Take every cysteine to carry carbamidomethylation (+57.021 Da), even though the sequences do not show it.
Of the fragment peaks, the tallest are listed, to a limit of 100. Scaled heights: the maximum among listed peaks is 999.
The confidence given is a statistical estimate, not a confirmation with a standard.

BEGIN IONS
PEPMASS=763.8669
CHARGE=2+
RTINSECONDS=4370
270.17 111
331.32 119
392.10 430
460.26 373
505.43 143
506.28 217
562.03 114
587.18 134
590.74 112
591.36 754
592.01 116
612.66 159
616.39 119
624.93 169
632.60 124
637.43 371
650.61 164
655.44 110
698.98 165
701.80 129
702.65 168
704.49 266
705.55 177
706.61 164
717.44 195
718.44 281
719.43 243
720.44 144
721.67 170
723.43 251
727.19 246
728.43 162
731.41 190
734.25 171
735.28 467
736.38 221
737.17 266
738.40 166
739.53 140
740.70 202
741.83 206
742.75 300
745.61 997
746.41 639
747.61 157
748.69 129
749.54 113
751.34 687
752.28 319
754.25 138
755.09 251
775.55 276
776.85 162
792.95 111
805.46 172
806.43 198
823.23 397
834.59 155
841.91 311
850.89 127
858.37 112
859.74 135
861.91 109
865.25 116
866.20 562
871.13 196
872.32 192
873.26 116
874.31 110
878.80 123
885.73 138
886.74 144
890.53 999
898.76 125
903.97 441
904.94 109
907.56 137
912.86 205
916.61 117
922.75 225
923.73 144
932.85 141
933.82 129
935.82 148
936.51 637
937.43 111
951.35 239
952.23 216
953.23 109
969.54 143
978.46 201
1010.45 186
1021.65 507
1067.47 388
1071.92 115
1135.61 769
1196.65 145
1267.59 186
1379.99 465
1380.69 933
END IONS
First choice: [Formyl]-SYLNMDAIMEAIK
Confidence: 0.85
Alternatives: nothing close
Formula: C66H107N15O22S2
Intensity explained: 36%
Organism: Homo sapiens
Measured neutral mass: 1525.719 Da
Stretches of unproven order: S1-Y2
Annotation:
m/z 331.32: y(3)
m/z 460.26: y(4)
m/z 591.36: y(5)
m/z 704.49: y(6)
m/z 775.55: y(7)
m/z 890.53: y(8)
m/z 1021.65: y(9)
m/z 1135.61: y(10)
m/z 624.93: y(11)^2
m/z 392.10: b(3)
m/z 506.28: b(4)
m/z 637.43: b(5)
m/z 823.23: b(7)
m/z 936.51: b(8)
m/z 1067.47: b(9)
m/z 1196.65: b(10)
m/z 1267.59: b(11)
m/z 1380.69: b(12)
m/z 734.25: b(6)-H2O
m/z 805.46: b(7)-H2O
m/z 806.43: b(7)-NH3
m/z 755.09: precursor-H2O^2
m/z 937.43: b(8)+i

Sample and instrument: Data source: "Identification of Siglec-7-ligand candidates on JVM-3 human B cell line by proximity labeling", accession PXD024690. The sample comes from Homo sapiens. The proteins had been digested by trypsin. The instrument in this experiment was LTQ Orbitrap Elite; ions were fragmented by CID. MS2 resolution: low (0.5 m/z tolerance).